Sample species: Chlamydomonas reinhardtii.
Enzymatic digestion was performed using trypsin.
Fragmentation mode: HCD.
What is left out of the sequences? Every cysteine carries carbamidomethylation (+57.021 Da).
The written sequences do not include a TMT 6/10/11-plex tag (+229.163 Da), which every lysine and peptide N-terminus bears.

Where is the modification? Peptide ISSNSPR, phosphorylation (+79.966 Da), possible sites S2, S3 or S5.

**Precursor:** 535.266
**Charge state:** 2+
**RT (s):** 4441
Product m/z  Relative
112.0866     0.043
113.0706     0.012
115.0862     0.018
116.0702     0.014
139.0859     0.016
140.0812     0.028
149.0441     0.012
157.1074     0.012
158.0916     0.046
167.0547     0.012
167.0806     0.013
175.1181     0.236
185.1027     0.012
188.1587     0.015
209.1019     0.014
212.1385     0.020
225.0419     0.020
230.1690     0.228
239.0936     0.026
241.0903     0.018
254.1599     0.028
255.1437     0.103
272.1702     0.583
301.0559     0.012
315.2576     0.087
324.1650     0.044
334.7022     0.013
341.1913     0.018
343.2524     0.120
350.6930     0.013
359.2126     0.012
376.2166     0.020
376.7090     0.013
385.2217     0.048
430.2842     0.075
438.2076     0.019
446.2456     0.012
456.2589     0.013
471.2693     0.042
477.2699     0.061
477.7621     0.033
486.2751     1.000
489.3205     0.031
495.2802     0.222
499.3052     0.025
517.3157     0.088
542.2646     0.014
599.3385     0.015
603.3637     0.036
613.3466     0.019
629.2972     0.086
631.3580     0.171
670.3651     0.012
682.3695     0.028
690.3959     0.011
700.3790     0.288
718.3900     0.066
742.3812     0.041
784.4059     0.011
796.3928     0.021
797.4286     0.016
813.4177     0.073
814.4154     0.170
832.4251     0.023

S5 bears the modification, and the peptide is ISSNS[Phospho]PR. A fit to b3 at 517.3157 and b4 at 631.3580 is obtained with S5 and not with S3. When tested against b2 at 430.2842, b3 at 517.3157 and b4 at 631.3580, the placement at S5 holds and the placement at S2 does not.

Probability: 0.99
Peaks accounted for: y1 at 175.12, y2 at 272.17, b1 at 343.25, b2 at 430.28, b3 at 517.32, b4 at 631.36, y1-H2O at 157.11, y1-NH3 at 158.09, y2-H2O at 254.16, y2-NH3 at 255.14, y3-H3PO4 at 341.19, y5-H3PO4 at 542.26, y6-H3PO4 at 629.30, b3-H2O at 499.31, b4-H2O at 613.35, b5-H3PO4 at 700.38, b6-H3PO4 at 797.43, a1 at 315.26, a3 at 489.32, a4 at 603.36, precursor-H3PO4 2+ at 486.28, Imm-R-NH3 at 112.09, tag ion at 230.17